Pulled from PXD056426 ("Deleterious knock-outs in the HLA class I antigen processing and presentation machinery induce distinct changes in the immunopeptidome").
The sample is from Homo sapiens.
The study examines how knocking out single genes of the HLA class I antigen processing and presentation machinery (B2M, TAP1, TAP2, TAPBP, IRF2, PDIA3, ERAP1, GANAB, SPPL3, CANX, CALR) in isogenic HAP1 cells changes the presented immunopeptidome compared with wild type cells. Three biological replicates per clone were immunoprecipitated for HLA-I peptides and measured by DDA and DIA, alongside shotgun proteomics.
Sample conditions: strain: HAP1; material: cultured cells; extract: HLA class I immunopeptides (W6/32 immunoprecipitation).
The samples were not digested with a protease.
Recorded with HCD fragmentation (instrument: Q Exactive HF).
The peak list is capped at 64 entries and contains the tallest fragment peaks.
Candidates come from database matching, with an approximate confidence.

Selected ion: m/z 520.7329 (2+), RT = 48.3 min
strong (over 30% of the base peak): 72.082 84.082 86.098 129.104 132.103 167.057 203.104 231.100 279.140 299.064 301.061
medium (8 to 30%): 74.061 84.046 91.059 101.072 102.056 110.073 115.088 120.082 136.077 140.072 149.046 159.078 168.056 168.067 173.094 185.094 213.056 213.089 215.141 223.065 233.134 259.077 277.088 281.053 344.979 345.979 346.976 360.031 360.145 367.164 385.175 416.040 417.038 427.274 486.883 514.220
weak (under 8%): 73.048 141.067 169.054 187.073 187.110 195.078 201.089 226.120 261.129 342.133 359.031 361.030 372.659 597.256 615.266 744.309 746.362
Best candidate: TEETATEM[Oxidation]L 99%
Modified residues: oxidation on M8
Monoisotopic mass: 1039.4380 Da
Mass error: +12.8 ppm
Share of listed intensity explained: 40%
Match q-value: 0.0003
Protein: A-kinase anchor protein 12 (AKAP12, Q02952)
Taxon: Homo sapiens
Observed mass: 1039.451 Da
Residues the ladder does not order: T1-E2, T4-E7
Annotated peaks: a1 at 74.061 | imm. E-H2O at 84.046 | imm. L/I at 86.098 | imm. E at 102.056 | y1 at 132.103 | a2 at 203.104 | b2-H2O at 213.089 | y2-CH4SO at 215.141 | b2 at 231.100 | y2-H2O at 261.129 | y2 at 279.140 | b3-H2O at 342.133 | b3 at 360.145 | b5-H2O at 514.220 | b6-H2O at 615.266 | b7-H2O at 744.309 | y7-CH4SO at 746.362